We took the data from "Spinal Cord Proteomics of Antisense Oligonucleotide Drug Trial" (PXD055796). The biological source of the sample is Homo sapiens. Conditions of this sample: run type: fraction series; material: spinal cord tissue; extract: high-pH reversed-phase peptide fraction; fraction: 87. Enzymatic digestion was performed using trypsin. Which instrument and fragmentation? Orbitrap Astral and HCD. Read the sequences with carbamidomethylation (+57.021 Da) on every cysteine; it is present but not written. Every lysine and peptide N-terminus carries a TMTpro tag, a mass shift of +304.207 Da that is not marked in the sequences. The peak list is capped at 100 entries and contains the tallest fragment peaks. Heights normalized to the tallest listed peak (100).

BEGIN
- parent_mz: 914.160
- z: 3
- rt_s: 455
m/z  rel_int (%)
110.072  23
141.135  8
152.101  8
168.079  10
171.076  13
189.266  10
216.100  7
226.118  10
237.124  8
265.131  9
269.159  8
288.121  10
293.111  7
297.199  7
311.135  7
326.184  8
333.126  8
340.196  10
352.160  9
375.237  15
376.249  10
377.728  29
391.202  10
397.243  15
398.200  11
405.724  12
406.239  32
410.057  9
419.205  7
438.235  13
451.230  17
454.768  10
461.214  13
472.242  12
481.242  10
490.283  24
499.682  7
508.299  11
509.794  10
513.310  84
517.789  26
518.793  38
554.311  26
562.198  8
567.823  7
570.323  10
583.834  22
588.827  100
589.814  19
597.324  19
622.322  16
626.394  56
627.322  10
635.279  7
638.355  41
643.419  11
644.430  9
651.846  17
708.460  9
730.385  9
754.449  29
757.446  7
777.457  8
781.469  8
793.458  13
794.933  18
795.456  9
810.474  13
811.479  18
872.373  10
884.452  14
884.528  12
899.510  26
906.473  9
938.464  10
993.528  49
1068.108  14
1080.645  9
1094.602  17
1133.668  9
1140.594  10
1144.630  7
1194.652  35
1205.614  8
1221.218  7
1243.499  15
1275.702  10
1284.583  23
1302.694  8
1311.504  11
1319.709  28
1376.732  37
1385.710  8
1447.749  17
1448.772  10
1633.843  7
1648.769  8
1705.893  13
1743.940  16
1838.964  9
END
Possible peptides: {"AHLQGPAGASVAGPQTSEAFAITVR": "99%"}
Molecular formula: C114[13C]7H195N33[15N]2O37; Theoretical neutral mass: 2739.4629 Da; Share of listed intensity explained: 51%; Bonds covered: 17 of 24; Measured neutral mass: 2739.458 Da
Interpreted peaks: Imm-H at 110.072, int. PQ at 226.118, y3 at 375.237, b1 at 376.249, b4(2+) at 377.728, b5(2+) at 406.239, b6(2+) at 454.768, b7(2+) at 490.283, b8-H2O(2+) at 509.794, b2 at 513.310, b8(2+) at 518.793, b9(2+) at 554.311, b10-H2O(2+) at 588.827, b3 at 626.394, b11-H2O(2+) at 638.355, y12-NH3(2+) at 651.846, b4 at 754.449, y7 at 777.457, b5-H2O at 793.458, b5 at 811.479, y9 at 993.528, y10 at 1094.602, b10 at 1194.652, y11-NH3 at 1205.614, b11-H2O at 1275.702, y12 at 1319.709, y13 at 1376.732, y14 at 1447.749, y16 at 1633.843